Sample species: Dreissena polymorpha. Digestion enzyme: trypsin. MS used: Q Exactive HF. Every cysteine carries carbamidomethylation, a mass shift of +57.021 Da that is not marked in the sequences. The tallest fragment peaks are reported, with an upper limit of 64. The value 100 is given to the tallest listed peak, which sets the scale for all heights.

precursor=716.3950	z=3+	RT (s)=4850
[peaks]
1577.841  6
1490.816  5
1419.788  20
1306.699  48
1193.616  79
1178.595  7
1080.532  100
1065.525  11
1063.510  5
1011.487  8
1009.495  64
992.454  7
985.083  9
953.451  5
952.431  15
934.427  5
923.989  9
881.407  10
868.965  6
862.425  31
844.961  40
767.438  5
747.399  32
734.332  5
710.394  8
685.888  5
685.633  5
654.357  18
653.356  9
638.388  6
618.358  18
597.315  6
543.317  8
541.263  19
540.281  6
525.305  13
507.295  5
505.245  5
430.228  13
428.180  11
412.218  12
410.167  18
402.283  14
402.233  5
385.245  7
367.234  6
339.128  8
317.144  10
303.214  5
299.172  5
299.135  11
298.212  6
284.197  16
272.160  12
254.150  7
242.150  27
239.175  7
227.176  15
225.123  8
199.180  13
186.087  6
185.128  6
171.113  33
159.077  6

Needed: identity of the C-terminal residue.
Lysine, written K.

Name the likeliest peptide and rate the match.
1. GILQGTSALLLAFDESEVRK - 99%

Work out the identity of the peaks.
- 159.077: int. GT
- 171.113: b2+
- 185.128: int. AL
- 186.087: int. QG
- 199.180: int. IL-CO
- 227.176: int. IL
- 242.150: int. LQ
- 254.150: int. SAL-H2O
- 272.160: int. SAL
- 284.197: b3+
- 298.212: int. ALL
- 299.172: int. LQG
- 303.214: y2+
- 317.144: int. GTSA
- 385.245: int. SALL
- 402.283: y3+
- 597.315: y10++
- 618.358: y5+
- 710.394: y12++
- 747.399: y6+
- 862.425: y7+
- 1009.495: y8+
- 1063.510: y9-NH3+
- 1080.532: y9+
- 1193.616: y10+
- 1306.699: y11+
- 1419.788: y12+
- 1490.816: y13+
- 1577.841: y14+

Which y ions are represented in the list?
y2, y3, y5, y6, y7, y8, y9, y10, y11, y12, y13 and y14.

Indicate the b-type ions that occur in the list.
b2 and b3.

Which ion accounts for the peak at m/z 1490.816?
The signal at m/z 1490.816 is annotated y13+: the last 13 residues (ALLLAFDESEVRK), charge 1+.